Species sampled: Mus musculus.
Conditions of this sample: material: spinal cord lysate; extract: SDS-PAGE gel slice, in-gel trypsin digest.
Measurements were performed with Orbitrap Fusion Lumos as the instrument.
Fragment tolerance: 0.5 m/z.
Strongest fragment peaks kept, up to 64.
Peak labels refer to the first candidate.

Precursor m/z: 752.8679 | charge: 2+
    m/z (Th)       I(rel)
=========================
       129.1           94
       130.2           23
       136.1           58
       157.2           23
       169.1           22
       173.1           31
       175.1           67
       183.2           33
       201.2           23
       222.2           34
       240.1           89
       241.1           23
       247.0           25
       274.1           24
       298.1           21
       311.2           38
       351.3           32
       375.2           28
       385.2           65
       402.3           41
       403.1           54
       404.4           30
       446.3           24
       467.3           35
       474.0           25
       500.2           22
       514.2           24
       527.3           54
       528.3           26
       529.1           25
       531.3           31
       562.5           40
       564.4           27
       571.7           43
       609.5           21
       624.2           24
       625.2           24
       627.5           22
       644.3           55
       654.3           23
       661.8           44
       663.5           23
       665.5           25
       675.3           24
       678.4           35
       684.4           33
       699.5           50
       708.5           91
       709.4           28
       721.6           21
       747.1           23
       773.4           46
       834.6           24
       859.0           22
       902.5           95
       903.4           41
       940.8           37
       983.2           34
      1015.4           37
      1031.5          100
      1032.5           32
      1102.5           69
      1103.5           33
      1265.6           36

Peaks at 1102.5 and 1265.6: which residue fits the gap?
The step is 163.1; tyrosine (Y) has residue mass 163.1 and matches it.

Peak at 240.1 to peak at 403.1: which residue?
Observed 163.0, residue mass 163.1, matched to tyrosine (Y).

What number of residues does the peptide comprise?
12 residues.

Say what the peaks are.
136.1 (imm Y), 157.2 (y1-H2O), 175.1 (y1), 222.2 (b2-H2O), 240.1 (b2), 274.1 (y2), 375.2 (a3), 385.2 (b3-H2O), 402.3 (y3), 403.1 (b3), 446.3 (a4), 514.2 (y4-NH3), 531.3 (y4), 644.3 (y5), 773.4 (y6), 902.5 (y7), 903.4 (y7 13C), 1031.5 (y8), 1032.5 (y8 13C), 1102.5 (y9), 1265.6 (y10)

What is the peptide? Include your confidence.
[-17.0265]-QKYAEEELEQVR (firm, 99%)

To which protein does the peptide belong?
Stromal interaction molecule 1 (Stim1, P70302), residues 314 to 325.

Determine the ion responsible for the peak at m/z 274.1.
Ion y2 is the peak at m/z 274.1: the last 2 residues (VR), charge 1+.

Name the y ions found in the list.
y1, y2, y3, y4, y5, y6, y7, y8, y9 and y10.

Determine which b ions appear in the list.
b2 and b3.